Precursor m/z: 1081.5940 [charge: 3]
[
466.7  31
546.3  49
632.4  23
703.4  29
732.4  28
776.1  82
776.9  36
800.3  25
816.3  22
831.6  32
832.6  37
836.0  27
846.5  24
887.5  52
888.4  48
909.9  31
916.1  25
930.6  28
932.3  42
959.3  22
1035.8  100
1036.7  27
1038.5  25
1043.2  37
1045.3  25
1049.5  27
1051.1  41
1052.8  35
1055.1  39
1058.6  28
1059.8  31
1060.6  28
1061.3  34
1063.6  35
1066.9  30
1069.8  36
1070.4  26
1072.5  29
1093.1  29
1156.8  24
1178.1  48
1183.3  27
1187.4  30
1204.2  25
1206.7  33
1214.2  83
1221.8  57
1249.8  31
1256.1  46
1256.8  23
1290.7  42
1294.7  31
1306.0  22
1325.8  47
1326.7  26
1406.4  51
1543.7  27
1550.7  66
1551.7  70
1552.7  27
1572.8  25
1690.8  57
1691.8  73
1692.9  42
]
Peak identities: b6 2+ 466.7 | y3 546.3 | y5 732.4 | b5-NH3 800.3 | y6 831.6 | b13 2+ 836.0 | b14 2+ 916.1 | y7 930.6 | b6 932.3 | b15 2+ 959.3 | y18 2+ 1055.1 | y8 1058.6 | b18 2+ 1093.1 | b20 2+ 1206.7 | y21 2+ 1214.2 | b21 2+ 1256.1 | y11 1325.8 | y24 2+ 1406.4 | y13 1572.8
Candidates: {"(tmt)-SDTQRDTTPLNVLC(cam)SPGIQVVSVGIK(tmt)": 0.99}
Modifications: a TMT 6/10/11-plex tag on the N-terminus, carbamidomethylation on C14 and a TMT 6/10/11-plex tag on K26 | Theoretical neutral mass: 3241.7746 Da | Mass error: -4.4 ppm | Bonds covered: 12 of 25 | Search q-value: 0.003 | Protein: Collagen alpha-1(VI) chain (COL6A1, P12109) | Residues: 732-757 | Organism: Homo sapiens | Order not shown by the fragments: S1-D2, T3-R5, P9-L13, P16-I18, S22-V23, G24-K26

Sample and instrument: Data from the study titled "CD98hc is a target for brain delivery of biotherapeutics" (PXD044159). Species sampled: Homo sapiens. The study engineers an Fc-based transport vehicle binding CD98hc (SLC3A2) to carry antibodies across the blood-brain barrier, and characterises its kinetics and biodistribution in knock-in mice and cynomolgus monkeys. These runs are TMT-multiplexed proteomics of isolated brain vessels (capillaries), likely used to profile membrane transporter targets such as CD98hc at the blood-brain barrier. The runs are two TMT sets, each split into 8 high-pH fractions. The proteins were cleaved with trypsin. Instrument = Orbitrap Fusion; fragmentation = CID. Fragment masses are of low resolution, good to about 0.5 m/z.